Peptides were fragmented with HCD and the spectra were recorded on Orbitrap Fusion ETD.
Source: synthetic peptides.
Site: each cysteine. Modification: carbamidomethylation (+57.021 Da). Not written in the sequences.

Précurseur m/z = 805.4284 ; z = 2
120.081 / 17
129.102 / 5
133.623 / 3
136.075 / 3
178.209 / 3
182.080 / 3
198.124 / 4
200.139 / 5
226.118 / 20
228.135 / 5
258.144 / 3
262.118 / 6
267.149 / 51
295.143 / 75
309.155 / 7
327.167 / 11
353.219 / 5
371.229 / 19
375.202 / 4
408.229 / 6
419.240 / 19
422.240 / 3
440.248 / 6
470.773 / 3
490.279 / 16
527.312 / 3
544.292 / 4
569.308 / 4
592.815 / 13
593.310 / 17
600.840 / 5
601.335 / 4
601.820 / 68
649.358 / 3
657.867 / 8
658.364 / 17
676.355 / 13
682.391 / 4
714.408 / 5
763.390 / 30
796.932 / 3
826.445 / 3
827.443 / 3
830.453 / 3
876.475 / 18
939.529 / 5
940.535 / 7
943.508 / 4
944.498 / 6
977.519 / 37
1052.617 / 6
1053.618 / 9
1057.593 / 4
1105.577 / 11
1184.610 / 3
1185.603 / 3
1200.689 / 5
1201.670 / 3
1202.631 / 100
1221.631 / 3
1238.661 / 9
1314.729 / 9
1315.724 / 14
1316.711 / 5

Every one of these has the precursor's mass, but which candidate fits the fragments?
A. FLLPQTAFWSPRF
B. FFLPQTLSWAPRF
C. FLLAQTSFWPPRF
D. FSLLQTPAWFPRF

B
Number of matched b and y ions: 1 for A, 13 for B, 1 for C and 1 for D.

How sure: near certain, 99%
Peaks accounted for: 120.081 Imm-F; 198.124 int. PQ-CO; 226.118 int. PQ; 267.149 a2; 295.143 b2; 309.155 int. PQT-H2O; 327.167 int. PQT; 408.229 b3; 419.240 y3; 440.248 int. LPQT; 490.279 y4; 544.292 y9-H2O 2+; 592.815 y10-H2O 2+; 593.310 y10-NH3 2+; 601.820 y10 2+; 649.358 y11-H2O 2+; 658.364 y11 2+; 676.355 y5; 763.390 y6; 830.453 b7-NH3; 876.475 y7; 977.519 y8; 1105.577 y9; 1184.610 y10-H2O; 1185.603 y10-NH3; 1202.631 y10; 1315.724 y11; 1316.711 y11 isotope